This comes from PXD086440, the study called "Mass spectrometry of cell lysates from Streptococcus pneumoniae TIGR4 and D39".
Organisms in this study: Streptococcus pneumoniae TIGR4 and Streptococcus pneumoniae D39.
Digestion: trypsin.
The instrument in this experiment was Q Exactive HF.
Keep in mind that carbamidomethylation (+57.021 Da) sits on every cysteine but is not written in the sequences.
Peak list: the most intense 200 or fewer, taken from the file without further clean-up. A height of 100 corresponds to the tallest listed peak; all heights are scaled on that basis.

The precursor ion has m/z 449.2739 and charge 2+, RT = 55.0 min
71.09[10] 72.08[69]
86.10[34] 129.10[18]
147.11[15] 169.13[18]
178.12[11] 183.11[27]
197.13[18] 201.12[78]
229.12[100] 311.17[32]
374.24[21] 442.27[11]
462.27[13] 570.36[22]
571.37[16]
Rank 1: VEVPVNIK (prob. 98%)
PTMs: none
Molecular formula: C41H72N10O12
Mass error: +0.1 ppm
Bond coverage: 4 of 7
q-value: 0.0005
Peak annotations: 147.11 = y1, 374.24 = y3, 570.36 = y5, 229.12 = b2, 129.10 = y1-18, 201.12 = a2, 169.13 = int. VP-28, 197.13 = int. VP, 311.17 = int. PVN, 72.08 = Imm-V, 86.10 = Imm-L/I